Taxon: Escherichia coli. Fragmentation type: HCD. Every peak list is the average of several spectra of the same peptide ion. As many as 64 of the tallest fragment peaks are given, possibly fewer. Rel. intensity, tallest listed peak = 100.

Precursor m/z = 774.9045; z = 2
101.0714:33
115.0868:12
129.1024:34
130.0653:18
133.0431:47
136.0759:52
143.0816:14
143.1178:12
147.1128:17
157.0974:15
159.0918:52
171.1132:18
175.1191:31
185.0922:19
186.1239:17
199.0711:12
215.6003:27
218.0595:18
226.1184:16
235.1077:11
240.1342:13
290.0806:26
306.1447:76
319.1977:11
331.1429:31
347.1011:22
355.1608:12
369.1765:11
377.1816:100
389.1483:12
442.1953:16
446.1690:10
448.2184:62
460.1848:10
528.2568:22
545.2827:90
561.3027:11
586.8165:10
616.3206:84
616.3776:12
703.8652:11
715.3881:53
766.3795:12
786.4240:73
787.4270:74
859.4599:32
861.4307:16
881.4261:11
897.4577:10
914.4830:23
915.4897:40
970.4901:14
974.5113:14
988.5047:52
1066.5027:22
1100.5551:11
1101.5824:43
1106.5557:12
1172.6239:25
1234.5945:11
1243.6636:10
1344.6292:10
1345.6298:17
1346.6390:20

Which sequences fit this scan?
VY(carb)AAIEAGDKAAAQK (confident)

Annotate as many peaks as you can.
101.0714 [Imm-Q] | 129.1024 [y1-18] | 136.0759 [Imm-Y] | 147.1128 [y1] | 306.1447 [b2] | 377.1816 [b3] | 448.2184 [b4] | 561.3027 [b5] | 586.8165 [y12^2+] | 616.3776 [y6] | 859.4599 [y9] | 970.4901 [y10-18] | 988.5047 [y10] | 1101.5824 [y11] | 1172.6239 [y12] | 1243.6636 [y13]

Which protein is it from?
Small ribosomal subunit protein bS20 (rpsT, P0A7U7), residues 35 to 49.